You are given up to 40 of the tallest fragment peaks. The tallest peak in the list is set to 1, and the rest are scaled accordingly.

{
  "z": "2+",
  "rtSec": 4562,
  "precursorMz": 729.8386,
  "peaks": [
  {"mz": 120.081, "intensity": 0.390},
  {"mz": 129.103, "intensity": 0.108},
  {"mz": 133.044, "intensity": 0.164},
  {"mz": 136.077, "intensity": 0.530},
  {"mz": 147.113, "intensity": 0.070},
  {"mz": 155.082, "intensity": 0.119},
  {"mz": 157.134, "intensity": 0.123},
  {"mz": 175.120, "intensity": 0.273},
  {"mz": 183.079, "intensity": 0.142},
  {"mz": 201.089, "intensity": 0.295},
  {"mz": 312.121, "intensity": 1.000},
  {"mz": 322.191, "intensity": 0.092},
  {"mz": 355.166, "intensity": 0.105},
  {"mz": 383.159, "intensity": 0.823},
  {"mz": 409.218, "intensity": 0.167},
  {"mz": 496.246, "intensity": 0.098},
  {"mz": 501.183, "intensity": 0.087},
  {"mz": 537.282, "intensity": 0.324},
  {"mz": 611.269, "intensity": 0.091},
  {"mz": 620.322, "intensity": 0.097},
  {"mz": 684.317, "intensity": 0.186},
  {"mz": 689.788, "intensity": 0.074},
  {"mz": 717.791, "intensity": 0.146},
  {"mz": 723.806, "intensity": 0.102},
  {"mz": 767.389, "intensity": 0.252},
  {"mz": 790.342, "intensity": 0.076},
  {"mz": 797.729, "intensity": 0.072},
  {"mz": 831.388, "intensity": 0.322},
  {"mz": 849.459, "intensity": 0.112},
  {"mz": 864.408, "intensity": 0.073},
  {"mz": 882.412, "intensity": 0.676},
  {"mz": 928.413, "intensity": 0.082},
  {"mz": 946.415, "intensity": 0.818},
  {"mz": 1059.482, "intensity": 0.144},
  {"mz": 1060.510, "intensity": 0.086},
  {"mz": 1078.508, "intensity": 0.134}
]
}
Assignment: QAEAIDFM(ox)GASFR
Match probability: 99%
Share of listed intensity explained: 72%
Neutral mass: 1457.663 Da
Residues the ladder does not order: Q1-I5, G9-A10
Peak annotations:
312.121 b3-NH3
383.159 b4-NH3
946.415 y8
882.412 y8-CH4SO
120.081 imm F
537.282 y5
831.388 y7
201.089 int AE
175.120 y1
767.389 y7-CH4SO
684.317 y6
409.218 y3
183.079 b2-NH3
496.246 b5-NH3
620.322 y6-CH4SO
322.191 y2
611.269 b6-NH3
928.413 y8-H2O

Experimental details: The sample was taken from Arabidopsis thaliana. The enzyme used for digestion was trypsin. MS instrument: Orbitrap Exploris 480 | fragmentation: HCD.